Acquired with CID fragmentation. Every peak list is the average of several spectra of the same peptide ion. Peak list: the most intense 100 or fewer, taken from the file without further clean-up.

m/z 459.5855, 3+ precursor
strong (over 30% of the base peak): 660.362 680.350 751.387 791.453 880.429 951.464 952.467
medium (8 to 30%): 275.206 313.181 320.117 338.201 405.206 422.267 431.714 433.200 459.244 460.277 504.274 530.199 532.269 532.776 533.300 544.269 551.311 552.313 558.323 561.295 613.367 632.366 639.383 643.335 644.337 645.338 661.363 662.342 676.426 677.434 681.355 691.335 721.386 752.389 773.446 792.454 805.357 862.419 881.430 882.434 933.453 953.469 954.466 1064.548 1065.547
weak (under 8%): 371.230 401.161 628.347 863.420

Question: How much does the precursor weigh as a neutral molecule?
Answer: 1375.735 Da. Working: subtract the proton mass 1.00728 from the m/z, then multiply by 3.

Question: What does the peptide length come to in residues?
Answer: It has 12 residues.

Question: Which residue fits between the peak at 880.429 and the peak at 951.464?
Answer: The match is alanine (A): gap 71.035, residue mass 71.037.

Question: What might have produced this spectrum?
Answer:
  AQIIAEAEEFKK (prob. 0.99)

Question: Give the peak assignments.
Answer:
y8 951.464
y6 751.387
y8 isotope 952.467
y7 880.429
y5 680.350
y6 isotope 752.389
y7 isotope 881.430
y4 551.311
y3 422.267
y4-18 533.300
y9 1064.548
y8 2nd isotope 953.469
y5 isotope 681.355
y7-18 862.419
y2 275.206
y5-18 662.342
y9 isotope 1065.547
y7-18^2 431.714
b3 313.181
EFK internal 405.206
y4 isotope 552.313
y7 2nd isotope 882.434
y8-18 933.453
y8 3rd isotope 954.466
y7-18 isotope 863.420
AEAE internal 401.161